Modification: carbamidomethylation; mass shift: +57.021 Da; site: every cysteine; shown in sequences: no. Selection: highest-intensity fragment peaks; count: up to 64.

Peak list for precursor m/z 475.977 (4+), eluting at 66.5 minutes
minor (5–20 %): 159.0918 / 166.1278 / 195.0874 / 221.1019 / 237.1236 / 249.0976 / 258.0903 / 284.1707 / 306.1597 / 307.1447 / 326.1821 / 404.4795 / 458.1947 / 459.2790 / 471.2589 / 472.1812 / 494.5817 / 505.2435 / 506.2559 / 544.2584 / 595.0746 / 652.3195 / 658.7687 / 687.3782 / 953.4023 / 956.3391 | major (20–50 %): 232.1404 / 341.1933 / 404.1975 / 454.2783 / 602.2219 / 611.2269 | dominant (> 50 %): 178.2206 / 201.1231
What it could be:
1) EHCYSFHMELLLGHK 90%
Modified residues: only the fixed ones | Share of listed intensity explained: 27% | Backbone bonds with an ion: 4 of 14 | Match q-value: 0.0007 | Source protein: C-type mannose receptor 2 (MRC2, Q9UBG0) | Residues: 1275-1289 | Observed mass: 1899.879 Da | Order taken from the database: E1-E9, H14-K15
Annotation:
| m/z | ion |
|---|---|
| 249.0976 | b2-H2O |
| 284.1707 | y2 |
| 341.1933 | y3 |
| 454.2783 | y4 |
| 472.1812 | b7-H2O^2 |
| 602.2219 | b9-H2O^2 |
| 611.2269 | b9^2 |
| 658.7687 | b10-H2O^2 |

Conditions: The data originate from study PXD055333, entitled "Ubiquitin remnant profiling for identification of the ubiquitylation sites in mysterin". Species sampled: Homo sapiens. The digestion used trypsin. Fragmentation by HCD; spectra measured on Orbitrap Fusion Lumos.